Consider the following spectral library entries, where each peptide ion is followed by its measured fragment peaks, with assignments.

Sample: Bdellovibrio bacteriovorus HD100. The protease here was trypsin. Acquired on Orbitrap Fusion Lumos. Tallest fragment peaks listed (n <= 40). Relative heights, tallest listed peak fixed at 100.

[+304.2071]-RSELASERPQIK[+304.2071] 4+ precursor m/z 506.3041
226.1184 6
226.8215 29
230.1702 4
231.1611 3 b1++
233.1790 3
260.6792 4
305.2138 5 intact tag
325.2010 5
339.1985 15 b3++
386.7489 3 y4-NH3++
411.9002 6 b8+++
431.2591 5 b5++
451.3189 19 y1+
474.7748 8 b6++
493.2741 3
530.6340 17
539.2945 11 b7++
564.4030 12 y2+
581.3488 14 y7++
597.3455 15
598.3482 24
608.8333 24 b8-NH3++
621.0245 60
621.3575 100
623.0295 79
721.3879 6 b10-NH3++
772.4429 4 y11-H2O++
773.4373 4
781.4425 6 y11++
786.9354 4
789.5159 7 y4+
795.9517 4
850.4639 25
850.9669 37
854.4752 16
856.4788 20
859.4971 17
1071.5902 3
1077.6023 3
1190.7007 3
Posterior probability: 0.99

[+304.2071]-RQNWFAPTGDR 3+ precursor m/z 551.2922
175.1185 68 y1+
221.0836 11
225.0424 15
226.0422 12
226.8217 38
239.0945 31
240.0948 17
273.1366 11 y5++
299.0610 17
305.2139 13 intact tag
313.7004 21
342.2109 22
352.2119 11 b3++
355.0687 11
370.1220 12
371.1543 13 internal PTGD
399.2323 37
431.2540 24
445.2518 11 b4++
451.3199 21
489.3350 28
518.7847 26 b5++
543.3067 32
545.2654 56 y5+
554.3036 33 b6++
614.3815 21
616.3031 51 y6+
686.3887 33 b3-NH3+
739.8705 32
745.8644 52
746.3655 84
748.3723 86
748.8738 100
763.3721 44 y7+
941.4980 28
945.5131 17
949.4515 15 y8+
1191.5560 13 y10+
1192.5551 15 y10+ M+1
1322.6260 13
Posterior probability: 0.99